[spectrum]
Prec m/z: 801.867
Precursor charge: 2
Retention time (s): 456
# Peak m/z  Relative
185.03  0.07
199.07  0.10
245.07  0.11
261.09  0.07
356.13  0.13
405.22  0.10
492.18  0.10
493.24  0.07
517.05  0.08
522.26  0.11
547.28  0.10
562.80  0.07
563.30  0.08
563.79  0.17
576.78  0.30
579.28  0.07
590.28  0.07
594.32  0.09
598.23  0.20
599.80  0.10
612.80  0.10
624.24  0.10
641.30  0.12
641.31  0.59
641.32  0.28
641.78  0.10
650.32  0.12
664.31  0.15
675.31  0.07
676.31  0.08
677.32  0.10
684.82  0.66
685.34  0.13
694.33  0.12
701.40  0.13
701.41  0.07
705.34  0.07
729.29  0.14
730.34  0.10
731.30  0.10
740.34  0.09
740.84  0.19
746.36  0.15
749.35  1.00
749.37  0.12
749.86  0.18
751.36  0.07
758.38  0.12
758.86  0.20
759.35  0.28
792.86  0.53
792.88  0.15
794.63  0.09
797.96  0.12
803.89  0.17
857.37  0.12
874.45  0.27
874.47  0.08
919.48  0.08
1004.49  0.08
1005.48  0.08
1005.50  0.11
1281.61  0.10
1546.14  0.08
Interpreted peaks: 598.23 y5 | 729.29 y6 +M | 857.37 y7 +K | 493.24 y8^2 +K | 599.80 y10^2 +GR | 664.31 y11^2 +E | 746.36 b7 | 874.45 b8 +K | 1005.50 b9 +M | 576.78 b10^2 +F | 1281.61 b11 +E | 641.31 b11^2 | 684.82 b12^2 +S | 749.35 b13^2 +E | 676.31 b12-17^2 | 740.34 b13-18^2 | 740.84 b13-17^2 | 792.86 precursor-18^2
Proposed sequence: SGMEGRKKMFESES
Estimated probability: 99%
Other contenders: -
Calculated monoisotopic mass: 1601.7178 Da; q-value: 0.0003; Protein: Troponin I, fast skeletal muscle (Tnni2, P13412); Protein positions: 169-182; Neutral mass: 1601.719 Da

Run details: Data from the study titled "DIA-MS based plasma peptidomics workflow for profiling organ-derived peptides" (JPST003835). Sample origin: Mus musculus. The sample: material: muscle; extract: endogenous peptide extract. The analysis was done without digesting the sample with a protease. Analysis was carried out on timsTOF HT.